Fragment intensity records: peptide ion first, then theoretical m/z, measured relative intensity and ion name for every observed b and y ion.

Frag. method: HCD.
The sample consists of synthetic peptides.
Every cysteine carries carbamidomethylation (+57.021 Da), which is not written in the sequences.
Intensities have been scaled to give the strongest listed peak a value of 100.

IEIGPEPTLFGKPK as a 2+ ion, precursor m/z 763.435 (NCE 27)
```text
mz[147.113] = 1 "y1";
mz[243.134] = 74 "b2";
mz[244.166] = 22 "y2";
mz[356.218] = 9 "b3";
mz[372.261] = 2 "y3";
mz[413.239] = 9 "b4";
mz[429.282] = 7 "y4";
mz[444.271] = 6 "y8 2+";
mz[557.319] = 31 "y10 2+";
mz[576.350] = 8 "y5";
mz[585.830] = 59 "y11 2+";
mz[639.335] = 4 "b6";
mz[642.372] = 100 "y12 2+";
mz[689.434] = 3 "y6";
mz[706.893] = 15 "y13 2+";
mz[790.482] = 2 "y7";
mz[837.435] = 1 "b8";
mz[887.535] = 46 "y8";
mz[950.519] = 2 "b9";
mz[1016.578] = 4 "y9";
mz[1097.588] = 2 "b10";
mz[1113.630] = 40 "y10";
mz[1170.652] = 58 "y11";
mz[1282.704] = 3 "b12";
mz[1283.736] = 22 "y12";
mz[1412.778] = 1 "y13"
```

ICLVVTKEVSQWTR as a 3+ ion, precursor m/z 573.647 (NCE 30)
```text
mz[175.119] = 7 "y1";
mz[274.122] = 80 "b2";
mz[276.167] = 6 "y2";
mz[387.206] = 18 "b3";
mz[462.246] = 13 "y3";
mz[472.268] = 8 "b8 2+";
mz[486.274] = 5 "b4";
mz[517.275] = 18 "y8 2+";
mz[567.799] = 38 "y9 2+";
mz[585.343] = 1 "b5";
mz[590.305] = 12 "y4";
mz[617.333] = 53 "y10 2+";
mz[666.867] = 66 "y11 2+";
mz[677.337] = 45 "y5";
mz[723.409] = 100 "y12 2+";
mz[776.405] = 32 "y6";
mz[803.424] = 86 "y13 2+";
mz[905.448] = 53 "y7";
mz[943.528] = 4 "b8";
mz[1033.542] = 21 "y8";
mz[1134.590] = 32 "y9";
mz[1233.659] = 16 "y10";
mz[1332.727] = 3 "y11"
```

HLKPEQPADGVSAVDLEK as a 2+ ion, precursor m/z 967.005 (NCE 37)
```text
mz[147.113] = 12 "y1";
mz[251.150] = 100 "b2";
mz[276.155] = 13 "y2";
mz[379.245] = 8 "b3";
mz[389.239] = 13 "y3";
mz[504.266] = 15 "y4";
mz[508.762] = 3 "b9 2+";
mz[537.272] = 5 "b10 2+";
mz[586.807] = 4 "b11 2+";
mz[603.335] = 5 "y5";
mz[665.841] = 4 "b13 2+";
mz[674.372] = 5 "y6";
mz[733.399] = 10 "b6";
mz[761.404] = 12 "y7";
mz[841.933] = 5 "y16 2+";
mz[917.494] = 14 "y9";
mz[1016.516] = 4 "b9";
mz[1032.521] = 3 "y10";
mz[1073.537] = 3 "b10";
mz[1103.558] = 2 "y11";
mz[1172.606] = 2 "b11";
mz[1200.611] = 18 "y12";
mz[1554.765] = 9 "y15"
```

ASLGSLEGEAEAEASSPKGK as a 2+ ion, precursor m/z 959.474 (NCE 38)
```text
mz[147.113] = 3 "y1";
mz[159.076] = 6 "b2";
mz[204.134] = 21 "y2";
mz[272.160] = 2 "b3";
mz[329.182] = 11 "b4";
mz[332.229] = 10 "y3";
mz[416.214] = 7 "b5";
mz[429.282] = 100 "y4";
mz[516.314] = 30 "y5";
mz[603.346] = 27 "y6";
mz[674.383] = 28 "y7";
mz[803.426] = 16 "y8";
mz[874.463] = 29 "y9";
mz[1003.505] = 19 "y10";
mz[1074.543] = 30 "y11";
mz[1203.585] = 6 "y12";
mz[1260.607] = 45 "y13";
mz[1389.649] = 18 "y14";
mz[1502.733] = 5 "y15"
```

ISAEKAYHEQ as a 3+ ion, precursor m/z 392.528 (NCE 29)
```text
mz[147.076] = 36 "y1";
mz[201.123] = 19 "b2";
mz[276.119] = 9 "y2";
mz[388.190] = 10 "y6 2+";
mz[401.203] = 7 "b4";
mz[413.178] = 29 "y3";
mz[452.712] = 12 "y7 2+";
mz[488.230] = 34 "y8 2+";
mz[531.746] = 100 "y9 2+";
mz[576.241] = 10 "y4";
mz[647.278] = 28 "y5";
mz[775.373] = 28 "y6";
mz[904.416] = 15 "y7"
```

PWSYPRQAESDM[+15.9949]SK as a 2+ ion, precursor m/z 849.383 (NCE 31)
```text
mz[147.113] = 29 "y1";
mz[234.145] = 71 "y2";
mz[284.139] = 100 "b2";
mz[371.171] = 71 "b3";
mz[381.180] = 71 "y3";
mz[534.235] = 14 "b4";
mz[583.239] = 29 "y5";
mz[659.297] = 43 "b11 2+";
mz[707.817] = 29 "y12 2+";
mz[800.857] = 43 "y13 2+";
mz[1115.527] = 57 "b9";
mz[1164.531] = 57 "y10";
mz[1202.559] = 14 "b10";
mz[1317.586] = 100 "b11";
mz[1327.595] = 14 "y11";
mz[1414.627] = 29 "y12"
```

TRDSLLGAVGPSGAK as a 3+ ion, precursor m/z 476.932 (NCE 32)
```text
mz[147.113] = 8 "y1";
mz[218.150] = 3 "y2";
mz[230.132] = 7 "y5 2+";
mz[258.642] = 3 "y6 2+";
mz[275.171] = 7 "y3";
mz[308.177] = 6 "y7 2+";
mz[362.203] = 5 "y4";
mz[372.206] = 2 "y9 2+";
mz[373.183] = 1 "b3";
mz[407.725] = 2 "b8 2+";
mz[459.256] = 30 "y5";
mz[460.215] = 7 "b4";
mz[485.290] = 1 "y11 2+";
mz[516.278] = 100 "y6";
mz[573.299] = 54 "b5";
mz[615.346] = 38 "y7";
mz[686.383] = 24 "y8";
mz[743.405] = 68 "y9";
mz[814.442] = 42 "b8";
mz[856.489] = 2 "y10";
mz[913.510] = 1 "b9"
```

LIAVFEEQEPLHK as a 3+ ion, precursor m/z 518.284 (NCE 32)
```text
mz[147.113] = 28 "y1";
mz[227.175] = 81 "b2";
mz[247.658] = 4 "y4 2+";
mz[284.172] = 50 "y2";
mz[298.213] = 26 "b3";
mz[397.256] = 7 "y3";
mz[440.730] = 7 "y7 2+";
mz[494.309] = 100 "y4";
mz[505.251] = 12 "y8 2+";
mz[544.349] = 2 "b5";
mz[578.785] = 78 "y9 2+";
mz[623.351] = 22 "y5";
mz[628.320] = 15 "y10 2+";
mz[663.838] = 35 "y11 2+";
mz[673.392] = 1 "b6";
mz[720.380] = 6 "y12 2+";
mz[751.410] = 22 "y6";
mz[880.452] = 56 "y7";
mz[1009.495] = 46 "y8";
mz[1156.563] = 51 "y9";
mz[1255.632] = 3 "y10"
```

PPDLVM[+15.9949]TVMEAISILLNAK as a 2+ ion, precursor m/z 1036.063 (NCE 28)
```text
mz[147.113] = 7 "y1";
mz[218.150] = 42 "y2";
mz[310.140] = 41 "b3";
mz[332.193] = 100 "y3";
mz[423.224] = 46 "b4";
mz[445.277] = 76 "y4";
mz[522.292] = 95 "b5";
mz[558.361] = 93 "y5";
mz[669.328] = 34 "b6";
mz[671.445] = 12 "y6";
mz[758.477] = 61 "y7";
mz[869.444] = 53 "b8";
mz[871.561] = 14 "y8";
mz[942.598] = 37 "y9";
mz[987.536] = 63 "y18 2+";
mz[1000.484] = 27 "b9";
mz[1071.641] = 14 "y10";
mz[1129.527] = 37 "b10";
mz[1200.564] = 49 "b11";
mz[1202.681] = 68 "y11";
mz[1301.750] = 24 "y12";
mz[1313.648] = 42 "b12";
mz[1402.797] = 34 "y13";
mz[1549.833] = 22 "y14"
```

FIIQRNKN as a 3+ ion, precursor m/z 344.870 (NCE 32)
```text
mz[133.061] = 35 "y1";
mz[261.156] = 8 "y2";
mz[329.705] = 14 "b5 2+";
mz[330.183] = 13 "y5 2+";
mz[375.199] = 6 "y3";
mz[386.727] = 27 "b6 2+";
mz[443.267] = 5 "y7 2+";
mz[531.300] = 31 "y4";
mz[658.404] = 11 "b5";
mz[659.358] = 100 "y5";
mz[772.446] = 39 "b6"
```